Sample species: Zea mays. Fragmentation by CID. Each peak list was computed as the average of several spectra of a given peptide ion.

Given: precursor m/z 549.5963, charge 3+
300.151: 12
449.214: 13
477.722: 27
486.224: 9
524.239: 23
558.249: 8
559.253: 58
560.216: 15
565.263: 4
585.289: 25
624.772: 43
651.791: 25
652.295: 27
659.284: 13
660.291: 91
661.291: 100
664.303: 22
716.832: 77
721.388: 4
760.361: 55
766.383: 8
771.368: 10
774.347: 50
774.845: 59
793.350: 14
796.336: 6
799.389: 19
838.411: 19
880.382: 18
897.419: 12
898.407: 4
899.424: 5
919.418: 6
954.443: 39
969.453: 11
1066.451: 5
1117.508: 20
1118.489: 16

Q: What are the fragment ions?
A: 524.239: y4, 661.291: y5 +H, 760.361: y6 +V, 897.419: y7 +H, 449.214: y7++, 954.443: y8 +G, 477.722: y8++, 1117.508: y9 +Y, 559.253: y9++, 624.772: y10++ +M, 660.291: y11++ +A, 716.832: y12++ +I, 774.347: y13++ +D, 300.151: int DIA, 774.845: y13++ iso1

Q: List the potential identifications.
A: VDIAMYGHVHGYER
Confidence: 0.99